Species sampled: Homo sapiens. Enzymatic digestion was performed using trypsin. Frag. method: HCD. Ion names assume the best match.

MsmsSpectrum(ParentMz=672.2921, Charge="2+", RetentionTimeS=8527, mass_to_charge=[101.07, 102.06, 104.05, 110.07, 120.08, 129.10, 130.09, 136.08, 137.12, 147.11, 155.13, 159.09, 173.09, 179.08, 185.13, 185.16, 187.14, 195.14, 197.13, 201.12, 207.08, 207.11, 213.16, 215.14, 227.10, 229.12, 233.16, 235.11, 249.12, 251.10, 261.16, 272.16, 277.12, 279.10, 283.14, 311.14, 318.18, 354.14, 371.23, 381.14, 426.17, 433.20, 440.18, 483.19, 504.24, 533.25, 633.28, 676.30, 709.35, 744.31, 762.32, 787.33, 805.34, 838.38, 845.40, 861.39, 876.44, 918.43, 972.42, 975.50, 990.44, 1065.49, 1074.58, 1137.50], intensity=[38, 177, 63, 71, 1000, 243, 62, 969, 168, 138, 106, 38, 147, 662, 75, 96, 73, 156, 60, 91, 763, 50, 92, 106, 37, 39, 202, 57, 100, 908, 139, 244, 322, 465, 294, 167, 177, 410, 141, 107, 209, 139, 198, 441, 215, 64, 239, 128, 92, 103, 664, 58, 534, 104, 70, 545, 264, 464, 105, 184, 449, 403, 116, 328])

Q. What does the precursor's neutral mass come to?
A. Multiplying (m/z − 1.00728) by 2 gives a neutral mass of 1342.570 Da.

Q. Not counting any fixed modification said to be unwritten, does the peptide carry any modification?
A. Affirmative: carbamylation on the N-terminus.

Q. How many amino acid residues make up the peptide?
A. A total of 11 residues.

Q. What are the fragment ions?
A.
y1 147.11
y2 261.16
y3 318.18
y4 433.20
y5 504.24
y6 633.28
y7 762.32
y8 861.39
y9 990.44
y10 1137.50
b1 207.08
b2 354.14
b3 483.19
y1-H2O 129.10
y1-NH3 130.09
y7-H2O 744.31
y9-H2O 972.42
a1 179.08
int. EV-CO 201.12
int. EV 229.12
int. FE-CO 249.12
int. FE 277.12
imm(E) 102.06
imm(F) 120.08
imm(Y) 136.08

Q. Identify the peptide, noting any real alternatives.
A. (carb)-YFEVEEADGNK
Probability correct: 99%

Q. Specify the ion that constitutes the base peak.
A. The peak at m/z 120.08 belongs to imm(F), i.e. the immonium ion of phenylalanine.

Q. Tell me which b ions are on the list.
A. b1, b2 and b3.